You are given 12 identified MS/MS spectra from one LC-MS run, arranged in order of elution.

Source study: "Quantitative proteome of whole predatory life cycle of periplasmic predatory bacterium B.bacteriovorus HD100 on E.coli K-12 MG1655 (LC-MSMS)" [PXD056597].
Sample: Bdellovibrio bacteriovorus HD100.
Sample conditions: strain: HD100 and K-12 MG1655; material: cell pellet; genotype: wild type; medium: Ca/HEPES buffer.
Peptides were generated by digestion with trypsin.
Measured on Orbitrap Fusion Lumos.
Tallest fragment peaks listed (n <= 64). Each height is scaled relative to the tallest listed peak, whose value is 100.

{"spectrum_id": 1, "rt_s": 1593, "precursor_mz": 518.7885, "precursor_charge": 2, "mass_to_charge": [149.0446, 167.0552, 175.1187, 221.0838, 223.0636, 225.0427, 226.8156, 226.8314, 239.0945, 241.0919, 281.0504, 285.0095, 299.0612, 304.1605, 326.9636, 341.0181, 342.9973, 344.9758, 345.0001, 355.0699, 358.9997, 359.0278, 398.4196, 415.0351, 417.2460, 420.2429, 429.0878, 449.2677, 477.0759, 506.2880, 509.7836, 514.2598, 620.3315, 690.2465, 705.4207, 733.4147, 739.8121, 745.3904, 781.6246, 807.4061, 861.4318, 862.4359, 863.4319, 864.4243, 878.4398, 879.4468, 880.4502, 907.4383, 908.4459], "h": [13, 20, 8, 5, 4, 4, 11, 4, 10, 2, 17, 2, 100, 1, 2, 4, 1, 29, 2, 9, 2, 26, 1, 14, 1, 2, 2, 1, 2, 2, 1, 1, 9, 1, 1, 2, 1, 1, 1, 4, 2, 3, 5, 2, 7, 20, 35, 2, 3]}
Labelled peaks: {"175.1187": "y1 +R", "304.1605": "y2 +E", "417.2460": "y3 +L", "449.2677": "b2 +(+304.21)-SG", "506.2880": "b3 +G", "620.3315": "b4 +N", "733.4147": "b5 +L", "514.2598": "y4-NH3", "705.4207": "a5", "509.7836": "precursor-H2O^2"}
Plausible peptides: {"(+304.21)-SGGNLER": "90%"}
Mods: a TMTpro tag on the N-terminus; Calculated monoisotopic mass: 1035.5634 Da; Matched intensity: 7%; Bond coverage: 5 of 6; Measured neutral mass: 1035.562 Da; Order not fixed by the main ion series: S1-G2

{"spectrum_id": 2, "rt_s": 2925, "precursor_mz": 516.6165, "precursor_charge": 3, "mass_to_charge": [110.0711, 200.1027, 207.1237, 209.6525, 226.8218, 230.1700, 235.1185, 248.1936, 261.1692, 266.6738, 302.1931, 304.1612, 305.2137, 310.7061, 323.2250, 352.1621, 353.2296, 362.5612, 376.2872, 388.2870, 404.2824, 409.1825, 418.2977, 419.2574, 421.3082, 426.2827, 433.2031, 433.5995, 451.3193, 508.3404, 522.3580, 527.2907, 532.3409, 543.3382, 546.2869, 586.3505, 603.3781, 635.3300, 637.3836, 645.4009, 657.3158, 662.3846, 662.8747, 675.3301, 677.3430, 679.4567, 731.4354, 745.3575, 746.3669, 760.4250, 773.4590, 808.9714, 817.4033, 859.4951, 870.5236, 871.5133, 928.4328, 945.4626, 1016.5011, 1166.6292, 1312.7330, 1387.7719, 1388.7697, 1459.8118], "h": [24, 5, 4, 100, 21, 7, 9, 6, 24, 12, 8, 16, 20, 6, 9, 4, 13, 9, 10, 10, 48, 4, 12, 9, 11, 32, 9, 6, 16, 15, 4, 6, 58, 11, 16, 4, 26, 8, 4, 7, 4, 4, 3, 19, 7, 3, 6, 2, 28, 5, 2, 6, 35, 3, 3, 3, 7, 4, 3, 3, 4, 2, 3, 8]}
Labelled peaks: {"304.1612": "y2 +ER", "433.2031": "y3 +E", "546.2869": "y4 +L", "675.3301": "y5 +E", "746.3669": "y6 +A", "817.4033": "y7 +A", "945.4626": "y8 +Q", "1016.5011": "y9 +A", "404.2824": "b1 +(+304.21)-V", "532.3409": "b2 +Q", "603.3781": "b3 +A", "731.4354": "b4 +Q", "657.3158": "y5-H2O", "928.4328": "y8-NH3", "586.3505": "b3-NH3", "376.2872": "a1", "305.2137": "tag ion"}
Plausible peptides: {"(+304.21)-VQAQAAELEER": "99%"}
Mods: a TMTpro tag on the N-terminus; Calculated monoisotopic mass: 1546.8276 Da; Matched intensity: 40%; Bond coverage: 9 of 10; Measured neutral mass: 1546.828 Da; Order not fixed by the main ion series: E10-R11

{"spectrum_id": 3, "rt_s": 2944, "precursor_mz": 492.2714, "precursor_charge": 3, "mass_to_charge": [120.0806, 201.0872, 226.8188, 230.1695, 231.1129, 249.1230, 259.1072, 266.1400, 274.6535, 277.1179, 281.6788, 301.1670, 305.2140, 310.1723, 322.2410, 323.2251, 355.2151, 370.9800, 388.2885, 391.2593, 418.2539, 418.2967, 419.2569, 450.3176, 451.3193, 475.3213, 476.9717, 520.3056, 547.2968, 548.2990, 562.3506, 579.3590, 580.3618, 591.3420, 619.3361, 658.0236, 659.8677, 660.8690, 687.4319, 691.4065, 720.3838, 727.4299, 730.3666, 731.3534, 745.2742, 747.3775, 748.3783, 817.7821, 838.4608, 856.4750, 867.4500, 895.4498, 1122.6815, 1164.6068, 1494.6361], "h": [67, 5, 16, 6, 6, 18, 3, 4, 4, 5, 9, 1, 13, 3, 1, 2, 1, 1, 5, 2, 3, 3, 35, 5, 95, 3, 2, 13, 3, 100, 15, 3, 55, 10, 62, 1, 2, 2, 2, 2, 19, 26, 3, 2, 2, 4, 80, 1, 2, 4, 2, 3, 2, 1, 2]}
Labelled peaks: {"451.3193": "y1 +K(+304.21)", "580.3618": "y2 +E", "727.4299": "y3 +F", "856.4750": "y4 +E", "419.2569": "b1 +(+304.21)-N", "548.2990": "b2 +E", "619.3361": "b3 +A", "748.3783": "b4 +E", "895.4498": "b5 +F", "562.3506": "y2-H2O", "281.6788": "y2-H2O^2", "355.2151": "y3-H2O^2", "838.4608": "y4-H2O", "730.3666": "b4-H2O", "731.3534": "b4-NH3", "391.2593": "a1", "520.3056": "a2", "591.3420": "a3", "720.3838": "a4", "867.4500": "a5", "201.0872": "internal-EA", "249.1230": "internal-EF-CO", "259.1072": "internal-EF-H2O", "277.1179": "internal-EF", "120.0806": "imm(F)", "305.2140": "tag ion"}
Plausible peptides: {"(+304.21)-NEAEFEK(+304.21)": "99%"}
Mods: a TMTpro tag on the N-terminus and a TMTpro tag on K7; Calculated monoisotopic mass: 1473.7961 Da; Matched intensity: 88%; Bond coverage: 6 of 6; Measured neutral mass: 1473.792 Da; Order not fixed by the main ion series: none

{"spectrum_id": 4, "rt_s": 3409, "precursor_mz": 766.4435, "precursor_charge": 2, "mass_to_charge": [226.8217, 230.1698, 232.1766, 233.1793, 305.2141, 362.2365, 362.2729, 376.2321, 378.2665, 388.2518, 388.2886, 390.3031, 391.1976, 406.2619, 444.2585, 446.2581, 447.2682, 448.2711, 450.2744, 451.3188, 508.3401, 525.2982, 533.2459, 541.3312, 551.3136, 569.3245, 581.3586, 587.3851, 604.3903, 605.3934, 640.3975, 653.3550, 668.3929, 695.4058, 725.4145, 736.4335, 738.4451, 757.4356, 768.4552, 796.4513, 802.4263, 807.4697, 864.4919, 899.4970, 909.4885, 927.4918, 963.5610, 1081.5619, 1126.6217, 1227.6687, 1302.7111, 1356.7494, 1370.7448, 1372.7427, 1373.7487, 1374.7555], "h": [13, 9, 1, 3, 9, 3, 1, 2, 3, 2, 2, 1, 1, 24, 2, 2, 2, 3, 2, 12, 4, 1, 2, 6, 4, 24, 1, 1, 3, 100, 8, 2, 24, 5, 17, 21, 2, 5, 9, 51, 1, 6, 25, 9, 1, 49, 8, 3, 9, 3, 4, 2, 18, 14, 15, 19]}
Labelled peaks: {"451.3188": "y1 +K(+304.21)", "508.3401": "y2 +G", "605.3934": "y3 +P", "736.4335": "y4 +M", "807.4697": "y5 +A", "864.4919": "y6 +G", "963.5610": "y7 +V", "1126.6217": "y8 +Y", "406.2619": "b1 +(+304.21)-T", "569.3245": "b2 +Y", "668.3929": "b3 +V", "725.4145": "b4 +G", "796.4513": "b5 +A", "927.4918": "b6 +M", "1081.5619": "b8 +PG", "587.3851": "y3-H2O", "551.3136": "b2-H2O", "909.4885": "b6-H2O", "378.2665": "a1", "541.3312": "a2", "640.3975": "a3", "768.4552": "a5", "899.4970": "a6", "757.4356": "precursor-H2O^2", "391.1976": "internal-YVGA", "305.2141": "tag ion"}
Plausible peptides: {"(+304.21)-TYVGAMPGK(+304.21)": "99%"}
Mods: a TMTpro tag on the N-terminus and a TMTpro tag on K9; Calculated monoisotopic mass: 1530.8725 Da; Matched intensity: 75%; Bond coverage: 8 of 8; Measured neutral mass: 1530.872 Da; Order not fixed by the main ion series: none

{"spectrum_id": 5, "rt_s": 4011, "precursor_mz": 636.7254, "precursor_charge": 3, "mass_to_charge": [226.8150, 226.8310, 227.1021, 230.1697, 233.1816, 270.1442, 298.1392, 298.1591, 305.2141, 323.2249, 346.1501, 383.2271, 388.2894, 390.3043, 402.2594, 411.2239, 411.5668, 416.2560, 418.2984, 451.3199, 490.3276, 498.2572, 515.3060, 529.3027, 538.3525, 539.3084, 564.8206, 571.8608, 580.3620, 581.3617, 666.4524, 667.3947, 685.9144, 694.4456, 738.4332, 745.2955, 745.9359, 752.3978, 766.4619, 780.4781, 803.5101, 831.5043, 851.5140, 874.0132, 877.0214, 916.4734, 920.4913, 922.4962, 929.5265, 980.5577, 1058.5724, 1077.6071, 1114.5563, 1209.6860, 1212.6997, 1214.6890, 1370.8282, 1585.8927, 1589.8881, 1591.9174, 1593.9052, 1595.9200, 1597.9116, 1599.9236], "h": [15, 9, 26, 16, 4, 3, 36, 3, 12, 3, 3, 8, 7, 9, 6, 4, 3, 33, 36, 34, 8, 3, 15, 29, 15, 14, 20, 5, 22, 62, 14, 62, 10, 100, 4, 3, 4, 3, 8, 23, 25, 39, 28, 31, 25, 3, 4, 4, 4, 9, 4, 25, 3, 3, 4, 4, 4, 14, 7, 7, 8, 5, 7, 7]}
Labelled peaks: {"451.3199": "y1 +K(+304.21)", "538.3525": "y2 +S", "766.4619": "y4 +LD", "929.5265": "y5 +Y", "1058.5724": "y6 +E", "745.9359": "y7^2 +K(+304.21)", "418.2984": "b1 +(+304.21)-L", "490.3276": "b3^2 +K(+304.21)E", "571.8608": "b4^2 +Y", "1370.8282": "b6 +LD", "685.9144": "b6^2", "390.3043": "a1", "305.2141": "tag ion"}
Plausible peptides: {"(+304.21)-LK(+304.21)EYLDSK(+304.21)": "90%"}
Mods: a TMTpro tag on the N-terminus, a TMTpro tag on K2 and a TMTpro tag on K8; Calculated monoisotopic mass: 1907.1549 Da; Matched intensity: 16%; Bond coverage: 6 of 7; Measured neutral mass: 1907.154 Da; Order not fixed by the main ion series: L5-D6
Probable second peptide in the scan: (+304.21)-LYLHPEALSEK(+304.21)/3 at m/z 636.71, with y2 580.3620, b2 581.3617, y3 667.3947, b3 694.4456, y4 780.4781, b4 831.5043, y5 851.5140, y6 980.5577, y7 1077.6071

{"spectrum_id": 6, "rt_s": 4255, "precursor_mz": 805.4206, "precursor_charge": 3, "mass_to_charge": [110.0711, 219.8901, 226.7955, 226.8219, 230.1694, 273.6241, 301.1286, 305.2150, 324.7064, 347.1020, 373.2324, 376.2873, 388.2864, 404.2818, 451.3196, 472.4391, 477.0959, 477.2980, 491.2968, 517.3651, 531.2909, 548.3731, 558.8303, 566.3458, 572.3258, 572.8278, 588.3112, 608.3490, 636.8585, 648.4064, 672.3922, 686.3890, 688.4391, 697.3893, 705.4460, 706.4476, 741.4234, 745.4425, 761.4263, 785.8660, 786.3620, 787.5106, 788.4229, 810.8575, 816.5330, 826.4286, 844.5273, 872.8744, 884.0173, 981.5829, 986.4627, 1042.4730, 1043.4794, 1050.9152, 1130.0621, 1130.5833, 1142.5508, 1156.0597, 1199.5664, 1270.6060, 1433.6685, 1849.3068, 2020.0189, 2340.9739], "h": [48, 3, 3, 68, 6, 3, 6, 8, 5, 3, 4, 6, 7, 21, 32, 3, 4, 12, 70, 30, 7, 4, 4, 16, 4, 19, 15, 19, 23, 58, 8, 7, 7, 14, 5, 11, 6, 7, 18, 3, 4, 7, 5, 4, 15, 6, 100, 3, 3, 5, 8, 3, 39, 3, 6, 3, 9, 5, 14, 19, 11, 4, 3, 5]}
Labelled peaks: {"451.3196": "y1 +K(+304.21)", "566.3458": "y2 +D", "697.3893": "y3 +M", "826.4286": "y4 +E", "986.4627": "y5 +C(+57.02)", "1043.4794": "y6 +G", "1142.5508": "y7 +V", "1199.5664": "y8 +G", "1270.6060": "y9 +A", "1433.6685": "y10 +Y", "785.8660": "y11^2 +H", "404.2818": "b1 +(+304.21)-V", "517.3651": "b2 +I", "648.4064": "b3 +M", "844.5273": "b5 +PV", "981.5829": "b6 +H", "491.2968": "b6^2", "572.8278": "b7^2 +Y", "608.3490": "b8^2 +A", "636.8585": "b9^2 +G", "686.3890": "b10^2 +V", "376.2873": "a1", "816.5330": "a5", "301.1286": "internal-HY", "347.1020": "internal-GC(+57.02)E", "110.0711": "imm(H)", "305.2150": "tag ion", "786.3620": "y11^2 isotope"}
Plausible peptides: {"(+304.21)-VIMPVHYAGVGC(+57.02)EMDK(+304.21)": "99%"}
Mods: a TMTpro tag on the N-terminus, carbamidomethylation on C12 and a TMTpro tag on K16; Calculated monoisotopic mass: 2413.2453 Da; Matched intensity: 70%; Bond coverage: 14 of 15; Measured neutral mass: 2413.240 Da; Order not fixed by the main ion series: P4-V5

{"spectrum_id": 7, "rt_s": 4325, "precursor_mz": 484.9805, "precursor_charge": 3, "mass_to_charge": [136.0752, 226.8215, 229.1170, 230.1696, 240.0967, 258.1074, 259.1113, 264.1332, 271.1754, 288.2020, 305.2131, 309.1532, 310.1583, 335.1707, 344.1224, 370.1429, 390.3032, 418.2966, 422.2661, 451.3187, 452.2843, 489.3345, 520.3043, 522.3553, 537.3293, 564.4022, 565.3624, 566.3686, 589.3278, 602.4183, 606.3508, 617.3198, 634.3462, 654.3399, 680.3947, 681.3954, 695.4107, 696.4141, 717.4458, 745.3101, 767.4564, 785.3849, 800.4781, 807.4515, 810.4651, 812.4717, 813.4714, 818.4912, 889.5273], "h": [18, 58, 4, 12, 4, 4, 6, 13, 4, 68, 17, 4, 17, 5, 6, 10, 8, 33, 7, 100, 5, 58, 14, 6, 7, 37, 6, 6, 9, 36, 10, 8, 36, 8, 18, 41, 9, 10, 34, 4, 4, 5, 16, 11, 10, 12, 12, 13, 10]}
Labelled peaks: {"451.3187": "y1 +K(+304.21)", "564.4022": "y2 +I", "418.2966": "b1 +(+304.21)-L", "489.3345": "b2 +A", "602.4183": "b3 +L", "717.4458": "b4 +D", "818.4912": "b5 +T", "889.5273": "b6 +A", "800.4781": "b5-H2O", "390.3032": "a1", "229.1170": "internal-LD", "305.2131": "tag ion"}
Plausible peptides: {"(+304.21)-LALDTAIK(+304.21)": "99%"}
Mods: a TMTpro tag on the N-terminus and a TMTpro tag on K8; Calculated monoisotopic mass: 1451.9209 Da; Matched intensity: 43%; Bond coverage: 7 of 7; Measured neutral mass: 1451.920 Da; Order not fixed by the main ion series: none

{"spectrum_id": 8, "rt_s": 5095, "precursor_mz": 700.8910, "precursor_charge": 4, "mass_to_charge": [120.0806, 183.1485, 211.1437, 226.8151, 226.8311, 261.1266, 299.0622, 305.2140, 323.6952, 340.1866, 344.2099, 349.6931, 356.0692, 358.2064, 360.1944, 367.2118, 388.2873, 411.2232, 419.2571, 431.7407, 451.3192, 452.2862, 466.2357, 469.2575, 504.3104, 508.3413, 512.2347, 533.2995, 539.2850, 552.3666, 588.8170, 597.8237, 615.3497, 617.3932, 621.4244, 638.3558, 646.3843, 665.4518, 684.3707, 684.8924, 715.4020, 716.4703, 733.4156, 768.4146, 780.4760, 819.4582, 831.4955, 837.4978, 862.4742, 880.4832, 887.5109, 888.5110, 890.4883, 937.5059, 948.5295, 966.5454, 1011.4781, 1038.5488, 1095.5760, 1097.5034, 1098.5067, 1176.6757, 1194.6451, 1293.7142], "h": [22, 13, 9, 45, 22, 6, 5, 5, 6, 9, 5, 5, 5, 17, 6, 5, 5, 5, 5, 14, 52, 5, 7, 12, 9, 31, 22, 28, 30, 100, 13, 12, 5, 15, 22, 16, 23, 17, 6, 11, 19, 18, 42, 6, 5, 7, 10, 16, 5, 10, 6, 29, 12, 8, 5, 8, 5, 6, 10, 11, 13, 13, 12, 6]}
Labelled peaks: {"451.3192": "y1 +K(+304.21)", "552.3666": "y2 +T", "665.4518": "y3 +I", "780.4760": "y4 +D", "837.4978": "y5 +G", "966.5454": "y6 +E", "1176.6757": "y8 +PL", "419.2571": "b2 +(+304.21)-GG", "533.2995": "b3 +N", "646.3843": "b4 +L", "733.4156": "b5 +S", "880.4832": "b6 +F", "937.5059": "b7 +G", "1038.5488": "b8 +T", "1095.5760": "b9 +G", "1194.6451": "b10 +V", "1293.7142": "b11 +V", "948.5295": "y6-H2O", "615.3497": "y9-H2O^2", "715.4020": "b5-H2O", "862.4742": "b6-H2O", "684.8924": "precursor-CH4SO^4", "183.1485": "internal-PL-CO", "211.1437": "internal-PL", "261.1266": "internal-IM(+15.99)", "340.1866": "internal-PLE", "360.1944": "internal-VIM(+15.99)", "411.2232": "internal-APLE", "512.2347": "internal-PLEGD", "120.0806": "imm(F)", "305.2140": "tag ion"}
Plausible peptides: {"(+304.21)-GGNLSFGTGVVIM(+15.99)APLEGDITK(+304.21)": "99%"}
Mods: a TMTpro tag on the N-terminus, oxidation on M13 and a TMTpro tag on K22; Calculated monoisotopic mass: 2799.5338 Da; Matched intensity: 54%; Bond coverage: 17 of 21; Measured neutral mass: 2799.535 Da; Order not fixed by the main ion series: G1-G2, I12-A14, P15-L16

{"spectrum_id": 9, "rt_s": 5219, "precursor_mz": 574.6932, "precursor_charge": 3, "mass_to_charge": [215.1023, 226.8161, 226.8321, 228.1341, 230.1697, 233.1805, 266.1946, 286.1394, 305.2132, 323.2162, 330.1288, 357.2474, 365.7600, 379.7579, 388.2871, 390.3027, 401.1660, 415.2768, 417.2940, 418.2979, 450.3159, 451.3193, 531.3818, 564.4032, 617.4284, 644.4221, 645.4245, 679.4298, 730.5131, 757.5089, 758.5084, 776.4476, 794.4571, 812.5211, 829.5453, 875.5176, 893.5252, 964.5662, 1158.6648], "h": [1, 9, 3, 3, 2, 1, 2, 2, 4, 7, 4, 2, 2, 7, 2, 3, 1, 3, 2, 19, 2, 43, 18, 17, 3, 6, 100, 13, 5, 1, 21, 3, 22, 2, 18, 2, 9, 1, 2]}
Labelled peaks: {"451.3193": "y1 +K(+304.21)", "564.4032": "y2 +L", "679.4298": "y3 +D", "794.4571": "y4 +D", "893.5252": "y5 +V", "964.5662": "y6 +A", "418.2979": "b1 +(+304.21)-I", "531.3818": "b2 +L", "645.4245": "b3 +N", "758.5084": "b4 +I", "829.5453": "b5 +A", "1158.6648": "b8 +VDD", "776.4476": "y4-H2O", "875.5176": "y5-H2O", "812.5211": "b5-NH3", "390.3027": "a1", "617.4284": "a3", "730.5131": "a4", "215.1023": "internal-VD", "228.1341": "internal-LN", "286.1394": "internal-AVD", "330.1288": "internal-VDD", "401.1660": "internal-AVDD", "305.2132": "tag ion"}
Plausible peptides: {"(+304.21)-ILNIAVDDLK(+304.21)": "99%"}
Mods: a TMTpro tag on the N-terminus and a TMTpro tag on K10; Calculated monoisotopic mass: 1721.0584 Da; Matched intensity: 86%; Bond coverage: 9 of 9; Measured neutral mass: 1721.058 Da; Order not fixed by the main ion series: none

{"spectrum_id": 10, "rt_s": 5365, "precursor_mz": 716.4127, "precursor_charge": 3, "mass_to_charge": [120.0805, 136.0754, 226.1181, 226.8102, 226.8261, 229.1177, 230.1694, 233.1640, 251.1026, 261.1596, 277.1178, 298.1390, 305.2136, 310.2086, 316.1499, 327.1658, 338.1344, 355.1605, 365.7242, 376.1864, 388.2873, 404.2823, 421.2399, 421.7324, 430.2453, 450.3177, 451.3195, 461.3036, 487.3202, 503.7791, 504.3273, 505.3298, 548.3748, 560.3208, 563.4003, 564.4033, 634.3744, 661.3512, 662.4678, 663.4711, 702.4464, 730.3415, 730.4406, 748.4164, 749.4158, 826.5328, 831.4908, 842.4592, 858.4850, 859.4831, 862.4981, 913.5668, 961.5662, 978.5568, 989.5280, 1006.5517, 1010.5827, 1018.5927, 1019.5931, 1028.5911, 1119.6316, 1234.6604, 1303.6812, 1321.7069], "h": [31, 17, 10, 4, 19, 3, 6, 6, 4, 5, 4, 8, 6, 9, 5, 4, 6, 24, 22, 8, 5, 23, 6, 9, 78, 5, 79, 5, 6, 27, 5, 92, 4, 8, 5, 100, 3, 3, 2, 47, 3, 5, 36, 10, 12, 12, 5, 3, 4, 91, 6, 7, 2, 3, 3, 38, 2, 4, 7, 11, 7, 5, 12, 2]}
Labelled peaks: {"451.3195": "y1 +K(+304.21)", "564.4033": "y2 +L", "663.4711": "y3 +V", "826.5328": "y4 +Y", "913.5668": "y5 +S", "1028.5911": "y6 +D", "404.2823": "b1 +(+304.21)-V", "505.3298": "b2 +T", "730.4406": "b4 +PQ", "859.4831": "b5 +E", "1006.5517": "b6 +F", "1119.6316": "b7 +L", "1234.6604": "b8 +D", "1010.5827": "y6-H2O", "487.3202": "b2-H2O", "842.4592": "b5-NH3", "989.5280": "b6-NH3", "1303.6812": "b9-H2O", "702.4464": "a4", "831.4908": "a5", "978.5568": "a6", "226.1181": "internal-PQ", "229.1177": "internal-LD", "233.1640": "internal-FL-CO", "251.1026": "internal-SY", "261.1596": "internal-FL", "277.1178": "internal-EF", "298.1390": "internal-LDS-H2O", "316.1499": "internal-LDS", "327.1658": "internal-TPQ", "355.1605": "internal-PQE", "376.1864": "internal-FLD", "730.3415": "internal-PQEFLD", "120.0805": "imm(F)", "136.0754": "imm(Y)", "305.2136": "tag ion"}
Plausible peptides: {"(+304.21)-VTPQEFLDSYVLK(+304.21)": "99%"}
Mods: a TMTpro tag on the N-terminus and a TMTpro tag on K13; Calculated monoisotopic mass: 2146.2171 Da; Matched intensity: 72%; Bond coverage: 11 of 12; Measured neutral mass: 2146.216 Da; Order not fixed by the main ion series: P3-Q4

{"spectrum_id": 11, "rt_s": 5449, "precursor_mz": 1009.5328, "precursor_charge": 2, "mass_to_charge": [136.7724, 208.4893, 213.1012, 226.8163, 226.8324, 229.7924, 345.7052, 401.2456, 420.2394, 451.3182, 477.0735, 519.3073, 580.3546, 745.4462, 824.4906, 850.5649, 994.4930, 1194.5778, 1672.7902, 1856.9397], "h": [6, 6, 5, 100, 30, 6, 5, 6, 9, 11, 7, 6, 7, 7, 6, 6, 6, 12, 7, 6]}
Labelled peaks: {"451.3182": "y1 +K(+304.21)", "580.3546": "y2 +E", "824.4906": "y4 +LM", "420.2394": "b1 +(+304.21)-D", "519.3073": "b2 +V", "994.4930": "b6", "1194.5778": "b8 +AE"}
Plausible peptides: {"(+304.21)-DVTGWMAELMEK(+304.21)": "99%"}
Mods: a TMTpro tag on the N-terminus and a TMTpro tag on K12; Calculated monoisotopic mass: 2017.0510 Da; Matched intensity: 23%; Bond coverage: 6 of 11; Measured neutral mass: 2017.051 Da; Order not fixed by the main ion series: T3-M6, A7-E8, L9-M10

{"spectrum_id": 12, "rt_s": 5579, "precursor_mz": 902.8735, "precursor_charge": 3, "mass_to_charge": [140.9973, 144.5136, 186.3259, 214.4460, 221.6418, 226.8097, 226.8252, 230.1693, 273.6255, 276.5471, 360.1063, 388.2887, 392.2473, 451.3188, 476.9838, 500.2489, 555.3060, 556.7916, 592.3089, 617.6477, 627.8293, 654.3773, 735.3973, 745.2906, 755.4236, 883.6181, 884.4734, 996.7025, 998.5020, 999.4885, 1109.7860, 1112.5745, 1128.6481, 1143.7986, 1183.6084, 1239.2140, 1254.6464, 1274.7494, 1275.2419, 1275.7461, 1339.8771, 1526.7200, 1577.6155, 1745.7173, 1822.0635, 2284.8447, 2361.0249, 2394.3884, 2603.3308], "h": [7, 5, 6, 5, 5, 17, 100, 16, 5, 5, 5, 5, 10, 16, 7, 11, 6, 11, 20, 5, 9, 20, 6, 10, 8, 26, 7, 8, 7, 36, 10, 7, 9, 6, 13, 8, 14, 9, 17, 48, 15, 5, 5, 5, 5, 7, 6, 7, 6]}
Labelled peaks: {"451.3188": "y1 +K(+304.21)", "883.6181": "y2 +K(+304.21)", "996.7025": "y3 +I", "1109.7860": "y4 +L", "1339.8771": "y6 +TE", "392.2473": "b1 +(+304.21)-S", "555.3060": "b2 +Y", "654.3773": "b3 +V", "755.4236": "b4 +T", "884.4734": "b5 +E", "999.4885": "b6 +D", "1112.5745": "b7 +I", "1183.6084": "b8 +A", "1254.6464": "b9 +A", "1128.6481": "b15^2"}
Plausible peptides: {"(+304.21)-SYVTEDIAALTELIK(+304.21)K(+304.21)": "99%"}
Mods: a TMTpro tag on the N-terminus, a TMTpro tag on K15 and a TMTpro tag on K16; Calculated monoisotopic mass: 2705.6037 Da; Matched intensity: 34%; Bond coverage: 14 of 15; Measured neutral mass: 2705.599 Da; Order not fixed by the main ion series: T11-E12